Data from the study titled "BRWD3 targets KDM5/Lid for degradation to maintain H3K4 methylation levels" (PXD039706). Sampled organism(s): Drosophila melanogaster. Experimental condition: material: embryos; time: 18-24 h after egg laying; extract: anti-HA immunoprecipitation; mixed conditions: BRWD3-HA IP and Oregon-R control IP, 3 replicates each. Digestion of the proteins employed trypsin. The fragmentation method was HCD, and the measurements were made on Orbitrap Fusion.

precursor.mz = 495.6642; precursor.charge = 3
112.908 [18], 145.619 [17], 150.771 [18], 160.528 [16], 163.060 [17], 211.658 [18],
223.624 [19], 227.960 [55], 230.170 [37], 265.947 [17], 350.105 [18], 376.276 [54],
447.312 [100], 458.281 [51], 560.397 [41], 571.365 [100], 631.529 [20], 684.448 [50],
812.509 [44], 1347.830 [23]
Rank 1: [TMT6plex]-VELLQLLAK[TMT6plex] (confident)
Mods: a TMT 6/10/11-plex tag on the N-terminus and a TMT 6/10/11-plex tag on K9
Elemental formula: C64[13C]8H127N13[15N]2O17
Monoisotopic mass: 1483.9743 Da
Intensity explained: 65%
Bonds covered: 7 of 8
Source protein: DNA replication licensing factor MCM4 (dpa, Q26454)
Position in protein: 448-456
Species: Drosophila melanogaster
Neutral mass: 1483.971 Da
Residues whose order the peaks leave open: V1-E2
Peak labels: 230.170 is intact tag, 376.276 is y1, 447.312 is y2, 458.281 is b2, 560.397 is y3, 571.365 is b3, 684.448 is b4, 812.509 is b5